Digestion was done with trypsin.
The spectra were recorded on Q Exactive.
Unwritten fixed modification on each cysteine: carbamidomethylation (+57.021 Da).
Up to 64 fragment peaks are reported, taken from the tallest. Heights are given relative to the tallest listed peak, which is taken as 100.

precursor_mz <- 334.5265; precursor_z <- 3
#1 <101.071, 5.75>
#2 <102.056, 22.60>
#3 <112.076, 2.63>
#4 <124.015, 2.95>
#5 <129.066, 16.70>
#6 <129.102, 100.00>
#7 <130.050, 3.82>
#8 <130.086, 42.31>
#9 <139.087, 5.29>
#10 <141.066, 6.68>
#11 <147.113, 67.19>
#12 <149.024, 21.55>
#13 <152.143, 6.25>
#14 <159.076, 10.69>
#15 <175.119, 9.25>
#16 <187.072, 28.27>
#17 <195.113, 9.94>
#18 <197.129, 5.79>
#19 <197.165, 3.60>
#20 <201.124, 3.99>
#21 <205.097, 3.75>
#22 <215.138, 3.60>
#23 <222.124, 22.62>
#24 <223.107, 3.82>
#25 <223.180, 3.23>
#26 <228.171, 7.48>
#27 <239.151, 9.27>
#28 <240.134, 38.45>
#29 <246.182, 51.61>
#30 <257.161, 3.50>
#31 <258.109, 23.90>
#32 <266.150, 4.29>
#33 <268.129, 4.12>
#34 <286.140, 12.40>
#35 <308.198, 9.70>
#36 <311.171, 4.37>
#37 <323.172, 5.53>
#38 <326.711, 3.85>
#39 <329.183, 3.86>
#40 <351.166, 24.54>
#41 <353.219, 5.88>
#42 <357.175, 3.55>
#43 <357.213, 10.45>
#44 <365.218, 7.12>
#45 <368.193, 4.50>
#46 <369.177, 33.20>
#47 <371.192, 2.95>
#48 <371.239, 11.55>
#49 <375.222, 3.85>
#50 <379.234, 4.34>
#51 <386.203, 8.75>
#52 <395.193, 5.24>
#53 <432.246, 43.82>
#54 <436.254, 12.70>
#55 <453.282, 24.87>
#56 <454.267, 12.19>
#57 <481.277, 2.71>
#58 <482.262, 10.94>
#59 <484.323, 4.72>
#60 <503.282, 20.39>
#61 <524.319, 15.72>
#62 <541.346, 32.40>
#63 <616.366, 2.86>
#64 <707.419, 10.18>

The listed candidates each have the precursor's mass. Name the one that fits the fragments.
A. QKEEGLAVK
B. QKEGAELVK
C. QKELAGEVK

Choice C (QKELAGEVK). Series b and y, matched ions: 5 for A, 5 for B and 8 for C.

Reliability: 0.99
Matched peaks: 129.102 is y1-H2O | 147.113 is y1 | 246.182 is y2 | 432.246 is y4 | 130.086 is y1-NH3 | 240.134 is b2-NH3 | 369.177 is b3-NH3 | 258.109 is internal-AGE | 102.056 is imm. E | 503.282 is y5 | 286.140 is internal-GEV | 482.262 is b4-NH3 | 357.213 is y3-H2O | 239.151 is b2-H2O | 386.203 is b3 | 228.171 is y2-H2O | 101.071 is a1 | 368.193 is b3-H2O | 268.129 is internal-GEV-H2O | 375.222 is y3 | 357.175 is internal-AGEV | 257.161 is b2 | 371.192 is internal-ELAG | 616.366 is y6 | 481.277 is b4-H2O